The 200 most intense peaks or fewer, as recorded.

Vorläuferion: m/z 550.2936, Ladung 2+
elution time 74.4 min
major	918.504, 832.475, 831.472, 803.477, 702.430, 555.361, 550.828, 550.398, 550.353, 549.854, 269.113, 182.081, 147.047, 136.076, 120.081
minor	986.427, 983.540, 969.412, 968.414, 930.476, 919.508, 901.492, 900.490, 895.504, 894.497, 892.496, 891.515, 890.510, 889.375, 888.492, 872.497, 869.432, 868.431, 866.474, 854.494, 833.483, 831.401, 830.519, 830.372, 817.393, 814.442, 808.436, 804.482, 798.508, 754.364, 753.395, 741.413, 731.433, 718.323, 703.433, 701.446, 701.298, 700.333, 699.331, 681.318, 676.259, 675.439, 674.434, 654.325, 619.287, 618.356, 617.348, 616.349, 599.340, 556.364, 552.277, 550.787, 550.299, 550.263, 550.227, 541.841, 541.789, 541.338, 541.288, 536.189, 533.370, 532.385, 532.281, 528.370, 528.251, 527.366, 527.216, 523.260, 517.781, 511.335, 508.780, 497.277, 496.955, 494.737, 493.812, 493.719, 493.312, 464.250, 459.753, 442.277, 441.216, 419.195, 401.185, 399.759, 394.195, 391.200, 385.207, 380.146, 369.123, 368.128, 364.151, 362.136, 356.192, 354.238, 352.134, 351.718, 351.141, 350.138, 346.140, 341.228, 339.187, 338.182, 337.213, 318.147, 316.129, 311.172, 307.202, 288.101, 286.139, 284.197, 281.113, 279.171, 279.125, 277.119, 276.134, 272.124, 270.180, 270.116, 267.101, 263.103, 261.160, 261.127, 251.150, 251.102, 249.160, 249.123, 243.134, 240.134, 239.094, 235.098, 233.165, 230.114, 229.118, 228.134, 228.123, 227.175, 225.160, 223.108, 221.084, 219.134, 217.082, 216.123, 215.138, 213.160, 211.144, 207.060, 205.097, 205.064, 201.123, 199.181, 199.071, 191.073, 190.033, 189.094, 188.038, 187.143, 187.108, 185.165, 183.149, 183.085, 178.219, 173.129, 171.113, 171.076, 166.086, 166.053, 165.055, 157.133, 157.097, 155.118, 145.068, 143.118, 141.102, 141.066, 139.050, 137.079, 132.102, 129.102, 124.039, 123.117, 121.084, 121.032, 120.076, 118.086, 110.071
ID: RLATLFESY (0.99)
Molecular formula: C51H78N12O15
Theoretical neutral mass: 1098.5710 Da
Intensity explained: 47%
Cleavages seen: 6 of 8
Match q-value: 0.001
Organism: Homo sapiens
Ions assigned: 182.081 (y(1)), 269.113 (y(2)), 341.228 (b(3)), 442.277 (b(4)), 555.361 (b(5)), 702.430 (b(6)), 351.718 (b(6)^2), 831.472 (b(7)), 918.504 (b(8)), 459.753 (b(8)^2), 251.102 (y(2)-18), 380.146 (y(3)-18), 527.216 (y(4)-18), 814.442 (b(7)-17), 900.490 (b(8)-18), 527.366 (a(5)), 674.434 (a(6)), 803.477 (a(7)), 890.510 (a(8)), 541.288 (precursor-18^2), 187.143 (int TL-28), 199.071 (int ES-18), 215.138 (int TL), 217.082 (int ES), 233.165 (int LF-28), 249.123 (int FE-28), 261.160 (int LF), 277.119 (int FE), 346.140 (int FES-18), 364.151 (int FES), 120.081 (imm. F), 136.076 (imm. Y), 121.084 (imm. F 13C), 137.079 (imm. Y 13C), 183.085 (y(1) 13C), 270.116 (y(2) 13C), 528.370 (a(5) 13C), 541.789 (precursor-18^2 13C), 556.364 (b(5) 13C), 675.439 (a(6) 13C), 703.433 (b(6) 13C), 804.482 (a(7) 13C), 832.475 (b(7) 13C), 833.483 (b(7) 13C2), 891.515 (a(8) 13C), 901.492 (b(8)-18 13C), 919.508 (b(8) 13C)
Probable co-eluting peptide: GM[+15.9949]YIFLHTV [z=2] - 118.086 (y(1)), 205.064 (b(2)), 219.134 (y(2)), 356.192 (y(3)), 368.128 (b(3)), 616.349 (y(5)), 892.496 (y(7))

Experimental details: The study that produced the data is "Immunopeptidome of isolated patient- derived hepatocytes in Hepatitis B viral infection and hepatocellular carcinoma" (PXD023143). This one is from Homo sapiens. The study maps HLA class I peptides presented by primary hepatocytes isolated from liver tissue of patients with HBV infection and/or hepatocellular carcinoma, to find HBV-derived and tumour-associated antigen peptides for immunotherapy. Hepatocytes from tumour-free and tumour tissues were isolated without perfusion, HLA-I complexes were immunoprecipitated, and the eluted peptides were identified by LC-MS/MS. Experimental condition: extract: HLA-I bound peptides (immunoprecipitation). The peptides were not produced by a protease digestion step. MS2 spectra: HCD, acquired on Orbitrap Fusion Lumos.